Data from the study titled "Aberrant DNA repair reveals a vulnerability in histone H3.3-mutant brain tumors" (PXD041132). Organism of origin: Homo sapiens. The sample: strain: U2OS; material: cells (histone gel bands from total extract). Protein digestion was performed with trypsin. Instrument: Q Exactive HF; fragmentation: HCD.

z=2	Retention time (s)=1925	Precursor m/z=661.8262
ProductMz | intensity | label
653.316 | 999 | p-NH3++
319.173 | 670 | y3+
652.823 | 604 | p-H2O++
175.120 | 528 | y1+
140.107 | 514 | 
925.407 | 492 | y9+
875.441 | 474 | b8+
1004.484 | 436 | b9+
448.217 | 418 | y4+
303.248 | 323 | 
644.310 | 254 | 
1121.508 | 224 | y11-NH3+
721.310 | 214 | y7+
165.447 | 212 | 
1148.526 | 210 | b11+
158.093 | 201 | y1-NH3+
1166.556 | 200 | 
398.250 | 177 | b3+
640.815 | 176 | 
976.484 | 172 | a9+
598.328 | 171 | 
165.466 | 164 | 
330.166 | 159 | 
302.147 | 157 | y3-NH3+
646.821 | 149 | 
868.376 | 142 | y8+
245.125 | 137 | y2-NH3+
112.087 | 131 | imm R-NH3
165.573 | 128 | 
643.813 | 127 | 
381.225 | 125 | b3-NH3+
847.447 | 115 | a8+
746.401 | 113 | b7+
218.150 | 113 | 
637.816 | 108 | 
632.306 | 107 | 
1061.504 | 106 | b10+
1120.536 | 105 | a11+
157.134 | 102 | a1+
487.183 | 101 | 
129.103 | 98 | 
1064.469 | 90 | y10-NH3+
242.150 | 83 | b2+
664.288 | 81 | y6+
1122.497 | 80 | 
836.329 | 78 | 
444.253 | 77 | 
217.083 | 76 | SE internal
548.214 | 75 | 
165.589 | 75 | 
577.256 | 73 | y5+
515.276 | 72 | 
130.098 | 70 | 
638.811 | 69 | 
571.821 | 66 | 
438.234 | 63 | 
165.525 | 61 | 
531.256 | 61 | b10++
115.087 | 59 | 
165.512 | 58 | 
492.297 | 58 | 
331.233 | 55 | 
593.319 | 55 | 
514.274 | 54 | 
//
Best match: K[Propionyl]GRGFGSEEGSR
Estimated confidence: 55%
Competing matches: [Propionyl]-KGRGFGSEEGSR (30%)
The peaks do not settle the modification site.
From protein: RNA-binding protein 8A (RBM8A, Q9Y5S9); Residues: 36-47